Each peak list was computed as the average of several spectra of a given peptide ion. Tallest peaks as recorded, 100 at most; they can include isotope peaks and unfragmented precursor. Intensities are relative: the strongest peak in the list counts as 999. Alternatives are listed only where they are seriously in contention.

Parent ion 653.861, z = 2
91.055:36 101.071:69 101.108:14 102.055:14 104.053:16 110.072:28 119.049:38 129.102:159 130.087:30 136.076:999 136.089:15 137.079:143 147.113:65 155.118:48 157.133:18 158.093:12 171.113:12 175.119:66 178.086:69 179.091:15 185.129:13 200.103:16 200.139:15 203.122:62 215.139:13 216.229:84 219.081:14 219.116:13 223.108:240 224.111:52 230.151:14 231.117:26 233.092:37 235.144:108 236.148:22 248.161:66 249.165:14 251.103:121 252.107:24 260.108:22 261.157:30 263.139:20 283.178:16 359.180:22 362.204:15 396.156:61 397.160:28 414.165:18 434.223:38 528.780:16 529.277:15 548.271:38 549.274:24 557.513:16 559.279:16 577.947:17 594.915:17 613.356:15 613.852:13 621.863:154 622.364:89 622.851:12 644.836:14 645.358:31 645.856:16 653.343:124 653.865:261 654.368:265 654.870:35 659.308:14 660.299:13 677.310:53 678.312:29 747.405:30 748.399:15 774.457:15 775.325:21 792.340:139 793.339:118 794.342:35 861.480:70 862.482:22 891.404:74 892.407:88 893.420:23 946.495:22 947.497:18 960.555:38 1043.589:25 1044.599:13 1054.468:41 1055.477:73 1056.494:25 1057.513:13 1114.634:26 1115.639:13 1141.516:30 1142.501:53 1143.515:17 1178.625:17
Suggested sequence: KAM(ox)VSNTATVLR
Confidence: probable, 90%
Modifications: oxidation on M3; Calculated mass: 1305.7075 Da; Source protein: Magnesium-transporting ATPase, P-type 1 (mgtA, P0ABB8); Species: Escherichia coli; Residues whose order the peaks leave open: N6-L11
Fragment assignments: 101.11 a1, 104.05 immonium M, 158.09 y1-17, 175.12 y1, 200.14 b2, 283.18 b3-64, 621.86 precursor-64^2, 622.36 precursor-64^2+i, 645.36 precursor-17^2, 645.86 precursor-17^2+i, 653.87 precursor^2, 654.37 precursor^2+i, 654.87 precursor^2+2i, 774.46 y7, 861.48 y8, 862.48 y8+i, 960.56 y9, 1043.59 y10-64, 1044.60 y10-64+i, 1114.63 y11-64, 1115.64 y11-64+i, 1178.63 y11

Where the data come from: In terms of species, the sample is from Escherichia coli. The experiment used HCD for fragmentation.